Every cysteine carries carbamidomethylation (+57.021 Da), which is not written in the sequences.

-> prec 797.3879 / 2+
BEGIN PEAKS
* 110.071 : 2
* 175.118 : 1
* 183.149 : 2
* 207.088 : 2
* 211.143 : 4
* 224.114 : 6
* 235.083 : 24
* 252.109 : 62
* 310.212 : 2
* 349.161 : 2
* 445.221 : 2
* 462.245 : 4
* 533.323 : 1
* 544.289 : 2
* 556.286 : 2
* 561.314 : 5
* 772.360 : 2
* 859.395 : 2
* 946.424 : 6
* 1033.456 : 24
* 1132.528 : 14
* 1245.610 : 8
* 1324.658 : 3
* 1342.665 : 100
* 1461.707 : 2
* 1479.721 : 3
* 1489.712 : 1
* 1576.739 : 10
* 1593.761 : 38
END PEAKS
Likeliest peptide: NHPLVSSSSEYFAR
Estimated probability: 99%
Modified residues: none; Elemental formula: C70H104N20O23; Calculated mass: 1592.7583 Da; Precursor error: +1.8 ppm; From protein: mannosyl-glycoprotein endo-beta-N-acetylglucosaminidase (E5676_scaffold529G00270, A0A5A7SX49); Position in protein: 538-551; Species: Cucumis melo; Order not shown by the fragments: S9-E10, Y11-A13
Marked peaks:
1342.665  y12
252.109  b2
1593.761  parent
1033.456  y9
235.083  b2-NH3
1132.528  y10
1245.610  y11
224.114  a2
946.424  y8
561.314  b5
462.245  b4
211.143  internal PL
1324.658  y12-H2O
1479.721  y13
556.286  y4
859.395  y7
349.161  b3
110.071  imm. H
183.149  internal PL-CO
1461.707  y13-H2O
310.212  internal PLV
772.360  y6
544.289  b5-NH3
445.221  b4-NH3
175.118  y1

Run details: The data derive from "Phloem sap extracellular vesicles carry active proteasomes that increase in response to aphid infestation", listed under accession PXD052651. The material is from Cucumis melo var. momordica. The sample: material: phloem sap extracellular vesicles. The digesting enzyme was trypsin. Instrument used: TripleTOF 5600.